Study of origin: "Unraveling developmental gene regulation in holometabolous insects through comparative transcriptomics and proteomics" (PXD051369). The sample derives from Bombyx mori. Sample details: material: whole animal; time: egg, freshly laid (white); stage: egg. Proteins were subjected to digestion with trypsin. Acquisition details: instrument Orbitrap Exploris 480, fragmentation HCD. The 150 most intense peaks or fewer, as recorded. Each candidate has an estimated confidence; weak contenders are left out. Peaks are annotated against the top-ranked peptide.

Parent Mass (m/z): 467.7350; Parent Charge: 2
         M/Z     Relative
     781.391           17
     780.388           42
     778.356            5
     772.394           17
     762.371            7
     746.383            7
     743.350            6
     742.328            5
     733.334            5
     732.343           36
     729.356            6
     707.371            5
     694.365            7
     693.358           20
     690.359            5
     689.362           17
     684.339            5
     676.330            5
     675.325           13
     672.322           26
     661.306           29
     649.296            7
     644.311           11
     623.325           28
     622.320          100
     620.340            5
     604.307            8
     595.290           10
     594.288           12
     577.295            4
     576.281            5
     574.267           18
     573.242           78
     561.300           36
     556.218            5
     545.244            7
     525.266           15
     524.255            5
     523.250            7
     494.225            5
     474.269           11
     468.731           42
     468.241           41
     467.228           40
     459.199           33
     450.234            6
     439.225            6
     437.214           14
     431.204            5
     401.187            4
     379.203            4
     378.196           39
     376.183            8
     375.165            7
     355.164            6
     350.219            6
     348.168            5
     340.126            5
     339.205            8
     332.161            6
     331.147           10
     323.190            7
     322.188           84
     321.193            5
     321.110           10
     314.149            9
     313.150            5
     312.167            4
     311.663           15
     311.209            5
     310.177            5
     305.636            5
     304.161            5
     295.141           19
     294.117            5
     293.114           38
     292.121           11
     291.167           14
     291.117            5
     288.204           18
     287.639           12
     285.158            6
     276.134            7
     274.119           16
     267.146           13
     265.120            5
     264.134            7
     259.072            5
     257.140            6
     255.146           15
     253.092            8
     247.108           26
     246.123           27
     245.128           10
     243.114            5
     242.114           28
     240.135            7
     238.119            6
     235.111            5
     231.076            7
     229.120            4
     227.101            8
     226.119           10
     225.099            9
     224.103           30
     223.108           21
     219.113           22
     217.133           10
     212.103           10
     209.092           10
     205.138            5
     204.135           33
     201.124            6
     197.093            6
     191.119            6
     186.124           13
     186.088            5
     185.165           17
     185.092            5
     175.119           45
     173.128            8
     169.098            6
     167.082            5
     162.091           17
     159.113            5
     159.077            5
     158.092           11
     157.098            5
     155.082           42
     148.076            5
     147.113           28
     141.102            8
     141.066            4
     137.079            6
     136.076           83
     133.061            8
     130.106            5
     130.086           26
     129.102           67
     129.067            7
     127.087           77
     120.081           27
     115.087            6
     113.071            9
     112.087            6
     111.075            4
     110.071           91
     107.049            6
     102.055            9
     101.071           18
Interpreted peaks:
120.08 → imm(F)
127.09 → a2+
129.10 → y1-H2O+
130.09 → y1-NH3+
130.11 → y1-H2O+ 13C
147.11 → y1+
155.08 → b2+
186.12 → y2-H2O+
204.14 → y2+
205.14 → y2+ 13C
224.10 → b3-H2O+
242.11 → b3+
285.16 → a4+
291.17 → y3+
295.14 → b4-H2O+
311.66 → y6++
312.17 → y6++ 13C
313.15 → b4+
314.15 → int PFS-H2O
332.16 → int PFS
378.20 → y4+
379.20 → y4+ 13C
439.23 → y9++
525.27 → y5+
604.31 → y6-H2O+
622.32 → y6+
623.33 → y6+ 13C
693.36 → y7+
694.37 → y7+ 13C
762.37 → y8-H2O+
780.39 → y8+
781.39 → y8+ 13C
Ranked matches:
1. GPSAPFSSGK	99%
Mods: none
Mass error: -0.2 ppm
Bonds covered: 9 of 9
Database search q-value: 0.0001
Precursor neutral mass: 933.455 Da
Order taken from the database: none